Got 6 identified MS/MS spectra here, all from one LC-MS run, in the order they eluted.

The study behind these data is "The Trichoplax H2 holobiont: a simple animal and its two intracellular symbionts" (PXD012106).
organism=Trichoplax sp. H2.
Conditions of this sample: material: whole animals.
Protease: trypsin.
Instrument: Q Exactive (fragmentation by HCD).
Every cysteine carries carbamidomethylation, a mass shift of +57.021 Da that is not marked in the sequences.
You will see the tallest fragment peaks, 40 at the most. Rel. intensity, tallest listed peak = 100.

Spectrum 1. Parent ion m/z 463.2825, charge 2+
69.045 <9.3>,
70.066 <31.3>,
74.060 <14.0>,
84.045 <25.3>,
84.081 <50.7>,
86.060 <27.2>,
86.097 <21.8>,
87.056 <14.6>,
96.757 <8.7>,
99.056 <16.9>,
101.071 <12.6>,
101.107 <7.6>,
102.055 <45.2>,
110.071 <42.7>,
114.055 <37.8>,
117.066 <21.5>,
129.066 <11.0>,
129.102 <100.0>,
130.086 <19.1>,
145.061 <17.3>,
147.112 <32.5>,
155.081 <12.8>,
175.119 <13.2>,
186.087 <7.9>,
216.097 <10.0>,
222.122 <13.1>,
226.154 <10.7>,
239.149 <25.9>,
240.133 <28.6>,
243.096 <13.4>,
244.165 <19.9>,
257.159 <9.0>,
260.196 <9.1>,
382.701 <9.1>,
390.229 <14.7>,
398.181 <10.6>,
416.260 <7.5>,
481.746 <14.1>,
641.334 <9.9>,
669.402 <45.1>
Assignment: KQPGVAIGR, probable
Mods: none
Calculated mass: 924.5505 Da
Precursor mass error: -0.1 ppm
Matched intensity: 33%
Bond coverage: 3 of 8
Source protein: PHD finger-like domain-containing protein 5A (TRIADDRAFT_31103, B3S8G1)
Residues: 13-21
Interpreted peaks:
  70.066 P immonium
  84.045 Q-NH3 immonium
  84.081 K-NH3 immonium
  86.097 L/I immonium
  101.071 Q immonium
  101.107 a1+
  175.119 y1+
  239.149 b2-H2O+
  240.133 b2-NH3+
  257.159 b2+
  416.260 y4+
  669.402 y7+

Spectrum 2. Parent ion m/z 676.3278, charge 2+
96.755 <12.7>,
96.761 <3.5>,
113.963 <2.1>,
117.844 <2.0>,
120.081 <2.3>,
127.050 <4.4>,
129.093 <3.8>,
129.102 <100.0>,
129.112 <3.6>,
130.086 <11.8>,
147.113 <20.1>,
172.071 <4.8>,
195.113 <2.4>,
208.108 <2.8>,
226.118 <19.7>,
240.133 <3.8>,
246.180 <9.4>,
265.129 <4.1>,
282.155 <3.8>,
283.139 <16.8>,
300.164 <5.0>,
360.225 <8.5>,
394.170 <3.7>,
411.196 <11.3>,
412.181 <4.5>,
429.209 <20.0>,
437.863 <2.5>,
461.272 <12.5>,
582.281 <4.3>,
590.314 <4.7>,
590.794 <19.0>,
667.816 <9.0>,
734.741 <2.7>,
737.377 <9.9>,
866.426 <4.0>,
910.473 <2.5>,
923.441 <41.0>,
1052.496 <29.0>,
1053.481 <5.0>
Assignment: GNKEGEFETNVK, confident
Mods: none
Calculated mass: 1350.6416 Da
Precursor mass error: -0.4 ppm
Matched intensity: 81%
Bond coverage: 10 of 11
Source protein: SCP domain-containing protein (TRIADDRAFT_63799, B3RTD2)
Residues: 372-383
Interpreted peaks:
  120.081 F immonium
  129.102 y1-H2O+
  130.086 y1-NH3+
  147.113 y1+
  172.071 b2+
  246.180 y2+
  282.155 b3-H2O+
  283.139 b3-NH3+
  300.164 b3+
  360.225 y3+
  411.196 b4-H2O+
  412.181 b4-NH3+
  429.209 b4+
  461.272 y4+
  582.281 y10-NH3++
  590.314 y5+
  590.794 y10++
  667.816 p-NH3++
  737.377 y6+
  866.426 y7+
  923.441 y8+
  1052.496 y9+

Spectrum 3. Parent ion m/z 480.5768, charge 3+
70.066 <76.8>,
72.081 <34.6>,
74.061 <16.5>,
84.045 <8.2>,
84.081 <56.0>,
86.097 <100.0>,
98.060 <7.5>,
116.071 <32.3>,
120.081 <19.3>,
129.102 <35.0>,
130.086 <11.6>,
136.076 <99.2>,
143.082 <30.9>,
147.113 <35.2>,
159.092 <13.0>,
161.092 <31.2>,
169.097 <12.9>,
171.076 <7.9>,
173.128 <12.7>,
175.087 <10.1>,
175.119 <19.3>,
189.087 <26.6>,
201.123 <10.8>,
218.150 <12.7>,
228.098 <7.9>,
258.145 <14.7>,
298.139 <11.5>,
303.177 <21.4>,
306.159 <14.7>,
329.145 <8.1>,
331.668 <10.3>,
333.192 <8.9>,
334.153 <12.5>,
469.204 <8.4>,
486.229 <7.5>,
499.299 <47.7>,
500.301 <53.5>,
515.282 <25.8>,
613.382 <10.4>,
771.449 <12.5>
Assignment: KENNYYLPAEAK, probable
Mods: none
Calculated mass: 1438.7092 Da
Precursor mass error: -0.5 ppm
Matched intensity: 54%
Bond coverage: 5 of 11
Source protein: Large ribosomal subunit protein uL30 (TRIADDRAFT_36785, B3SD15)
Residues: 74-85
Interpreted peaks:
  70.066 P immonium
  74.061 y1++
  84.045 E-H2O immonium
  84.081 K-NH3 immonium
  86.097 L/I immonium
  129.102 y1-H2O+
  130.086 y1-NH3+
  136.076 Y immonium
  147.113 y1+
  169.097 internal PA
  201.123 y2-NH3+
  218.150 y2+
  258.145 b2+
  298.139 internal PAE
  469.204 b4-NH3+
  486.229 b4+
  515.282 y5+

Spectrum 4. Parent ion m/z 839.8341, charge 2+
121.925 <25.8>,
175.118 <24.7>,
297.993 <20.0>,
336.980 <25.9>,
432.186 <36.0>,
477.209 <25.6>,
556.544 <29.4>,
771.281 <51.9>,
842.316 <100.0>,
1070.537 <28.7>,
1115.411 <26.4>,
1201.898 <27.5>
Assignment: FGSNASCIASCSM[+15.9949]DR, probable
Mods: oxidation on M13
Calculated mass: 1677.6545 Da
Precursor mass error: -0.5 ppm
Matched intensity: 54%
Bond coverage: 5 of 14
Source protein: Pre-mRNA-processing factor 19 (TRIADDRAFT_64168, B3S516)
Residues: 478-492
Interpreted peaks:
  175.118 y1+
  477.209 b5+
  771.281 y6+
  842.316 y7+
  1115.411 y9+

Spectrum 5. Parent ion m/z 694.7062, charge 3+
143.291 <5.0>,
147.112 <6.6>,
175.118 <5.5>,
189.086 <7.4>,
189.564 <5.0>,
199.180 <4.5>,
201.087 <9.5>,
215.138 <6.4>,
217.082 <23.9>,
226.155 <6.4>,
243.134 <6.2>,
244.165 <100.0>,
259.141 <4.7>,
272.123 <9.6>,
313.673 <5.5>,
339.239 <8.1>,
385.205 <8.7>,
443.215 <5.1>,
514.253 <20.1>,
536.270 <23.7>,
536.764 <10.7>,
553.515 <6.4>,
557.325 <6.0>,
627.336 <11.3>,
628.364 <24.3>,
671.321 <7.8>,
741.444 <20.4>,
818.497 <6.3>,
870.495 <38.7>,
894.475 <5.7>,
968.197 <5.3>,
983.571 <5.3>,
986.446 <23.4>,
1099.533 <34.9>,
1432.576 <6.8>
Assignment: TDDDSPLKNLIEIAEAIPK, confident
Mods: none
Calculated mass: 2081.0892 Da
Precursor mass error: +3.6 ppm
Matched intensity: 75%
Bond coverage: 10 of 18
Source protein: TOG domain-containing protein (TRIADDRAFT_51271, B3RI53)
Residues: 225-243
Interpreted peaks:
  147.112 y1+
  189.086 a2+
  201.087 internal AE
  215.138 internal IE-CO
  217.082 b2+
  226.155 y2-H2O+
  243.134 internal IE
  244.165 y2+
  272.123 internal AEA
  339.239 y3-H2O+
  385.205 internal IAEA
  443.215 internal EIAE
  557.325 y5+
  628.364 y6+
  671.321 b12++
  741.444 y7+
  818.497 y15++
  870.495 y8+
  983.571 y9+
  986.446 b9+
  1099.533 b10+

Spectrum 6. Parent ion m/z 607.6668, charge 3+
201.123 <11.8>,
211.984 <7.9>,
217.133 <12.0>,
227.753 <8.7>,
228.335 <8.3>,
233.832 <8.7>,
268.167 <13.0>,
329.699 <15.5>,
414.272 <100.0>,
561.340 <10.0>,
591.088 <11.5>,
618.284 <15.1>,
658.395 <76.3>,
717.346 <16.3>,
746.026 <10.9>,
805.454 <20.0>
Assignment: M[+15.9949]LEDLVVSLFPFPGIK, probable
Mods: oxidation on M1
Calculated mass: 1819.9794 Da
Precursor mass error: -0.5 ppm
Matched intensity: 80%
Bond coverage: 6 of 15
Source protein: Signal peptidase complex subunit 1 (TRIADDRAFT_57735, B3S097)
Residues: 1-16
Interpreted peaks:
  201.123 internal SL
  268.167 internal PGI
  329.699 y6++
  414.272 y4+
  561.340 y5+
  618.284 b5+
  658.395 y6+
  717.346 b6+
  805.454 y7+